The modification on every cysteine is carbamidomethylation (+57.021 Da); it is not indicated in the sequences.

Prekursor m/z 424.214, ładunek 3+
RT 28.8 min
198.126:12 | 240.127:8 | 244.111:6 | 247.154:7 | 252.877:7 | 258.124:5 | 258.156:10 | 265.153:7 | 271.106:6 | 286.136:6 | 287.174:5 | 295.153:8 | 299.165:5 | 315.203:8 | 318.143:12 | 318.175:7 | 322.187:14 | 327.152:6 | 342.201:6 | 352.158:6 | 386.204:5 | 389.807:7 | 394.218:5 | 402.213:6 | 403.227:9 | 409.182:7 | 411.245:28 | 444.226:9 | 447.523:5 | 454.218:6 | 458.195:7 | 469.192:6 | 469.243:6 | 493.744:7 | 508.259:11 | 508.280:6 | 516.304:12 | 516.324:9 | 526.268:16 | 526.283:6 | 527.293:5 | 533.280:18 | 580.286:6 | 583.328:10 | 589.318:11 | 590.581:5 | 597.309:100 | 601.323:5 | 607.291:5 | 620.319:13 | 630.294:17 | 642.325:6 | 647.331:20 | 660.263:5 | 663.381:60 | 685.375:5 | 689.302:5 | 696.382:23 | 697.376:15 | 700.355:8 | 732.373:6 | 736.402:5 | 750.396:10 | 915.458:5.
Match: WVASMVADVHR [99%]
PTMs: none
Formula: C56H87N17O15S
Explained intensity: 32%
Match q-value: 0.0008
Protein match: Fructose-1,6-bisphosphatase class 1 (fbp, Q9A8G9)
Protein positions: 244-254
Taxon: Caulobacter vibrioides
Explained peaks:
198.126:12 <n/a> | 240.127:8 <n/a> | 244.111:6 <n/a> | 247.154:7 <n/a> | 252.877:7 <n/a> | 258.124:5 <n/a> | 258.156:10 <a2> | 265.153:7 <n/a> | 271.106:6 <n/a> | 286.136:6 <n/a> | 287.174:5 <n/a> | 295.153:8 <y2-NH3> | 299.165:5 <n/a> | 315.203:8 <n/a> | 318.143:12 <n/a> | 318.175:7 <n/a> | 322.187:14 <n/a> | 327.152:6 <n/a> | 342.201:6 <n/a> | 352.158:6 <internal-DVH> | 386.204:5 <n/a> | 389.807:7 <n/a> | 394.218:5 <y3-NH3> | 402.213:6 <n/a> | 403.227:9 <n/a> | 409.182:7 <n/a> | 411.245:28 <y3> | 444.226:9 <b4> | 447.523:5 <n/a> | 454.218:6 <n/a> | 458.195:7 <n/a> | 469.192:6 <n/a> | 469.243:6 <n/a> | 493.744:7 <n/a> | 508.259:11 <y4-H2O> | 508.280:6 <n/a> | 516.304:12 <n/a> | 516.324:9 <n/a> | 526.268:16 <y4> | 526.283:6 <n/a> | 527.293:5 <n/a> | 533.280:18 <n/a> | 580.286:6 <y5-NH3> | 583.328:10 <n/a> | 589.318:11 <n/a> | 590.581:5 <n/a> | 597.309:100 <y5> | 601.323:5 <n/a> | 607.291:5 <n/a> | 620.319:13 <n/a> | 630.294:17 <n/a> | 642.325:6 <n/a> | 647.331:20 <n/a> | 660.263:5 <n/a> | 663.381:60 <n/a> | 685.375:5 <n/a> | 689.302:5 <n/a> | 696.382:23 <y6> | 697.376:15 <n/a> | 700.355:8 <n/a> | 732.373:6 <n/a> | 736.402:5 <n/a> | 750.396:10 <n/a> | 915.458:5 <n/a>.

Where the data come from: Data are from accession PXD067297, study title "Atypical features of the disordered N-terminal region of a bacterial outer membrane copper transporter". Sample source (organism): Caulobacter vibrioides NA1000. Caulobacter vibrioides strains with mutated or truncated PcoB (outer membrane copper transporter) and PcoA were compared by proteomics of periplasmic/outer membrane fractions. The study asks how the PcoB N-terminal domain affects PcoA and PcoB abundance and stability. Conditions of this sample: strain: NA1000; medium: PYE. Proteins were digested with trypsin. Instrument = timsTOF Pro.